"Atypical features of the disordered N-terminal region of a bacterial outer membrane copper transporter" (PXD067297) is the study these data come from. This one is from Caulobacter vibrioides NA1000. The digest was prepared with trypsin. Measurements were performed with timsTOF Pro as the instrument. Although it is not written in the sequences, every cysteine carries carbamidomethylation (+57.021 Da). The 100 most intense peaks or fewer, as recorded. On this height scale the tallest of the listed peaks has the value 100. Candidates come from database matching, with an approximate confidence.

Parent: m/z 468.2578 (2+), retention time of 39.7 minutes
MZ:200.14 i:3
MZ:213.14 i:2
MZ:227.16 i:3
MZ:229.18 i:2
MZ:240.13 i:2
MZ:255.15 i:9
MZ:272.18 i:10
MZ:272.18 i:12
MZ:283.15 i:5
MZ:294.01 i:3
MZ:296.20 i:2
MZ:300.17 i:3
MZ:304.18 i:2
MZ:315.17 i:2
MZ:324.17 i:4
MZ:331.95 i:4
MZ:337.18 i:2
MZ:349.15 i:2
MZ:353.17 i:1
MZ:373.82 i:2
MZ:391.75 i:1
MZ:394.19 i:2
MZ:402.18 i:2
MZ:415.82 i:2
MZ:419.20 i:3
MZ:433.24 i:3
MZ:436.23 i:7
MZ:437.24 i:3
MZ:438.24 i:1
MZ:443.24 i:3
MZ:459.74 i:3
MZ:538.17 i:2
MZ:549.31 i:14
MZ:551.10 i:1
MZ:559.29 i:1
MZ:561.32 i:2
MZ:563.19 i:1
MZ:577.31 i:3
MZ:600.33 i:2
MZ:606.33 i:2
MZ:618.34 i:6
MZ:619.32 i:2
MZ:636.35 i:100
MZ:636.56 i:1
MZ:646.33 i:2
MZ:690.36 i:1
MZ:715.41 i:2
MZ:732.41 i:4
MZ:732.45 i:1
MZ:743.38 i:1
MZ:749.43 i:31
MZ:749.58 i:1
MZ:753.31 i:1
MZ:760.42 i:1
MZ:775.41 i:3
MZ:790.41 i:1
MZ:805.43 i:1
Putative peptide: WLSIGGFR
Assignment confidence: 0.99
Modifications: none | Chemical formula: C45H66N12O10 | Calculated mass: 934.5025 Da | Explained intensity: 64% | Bonds covered: 4 of 7 | Protein match: Peptidoglycan glycosyltransferase MrdB (rodA, A0A0H3C9W3) | Stretches of unproven order: G5-R8
Peak labels: 436.23 [y4]; 549.31 [y5]; 636.35 [y6]; 749.43 [y7]; 300.17 [b2]; 419.20 [y4-NH3]; 618.34 [y6-H2O]; 619.32 [y6-NH3]; 272.18 [a2]; 459.74 [p-NH3^2]; 437.24 [y4 isotope]; 438.24 [y4 2nd isotope]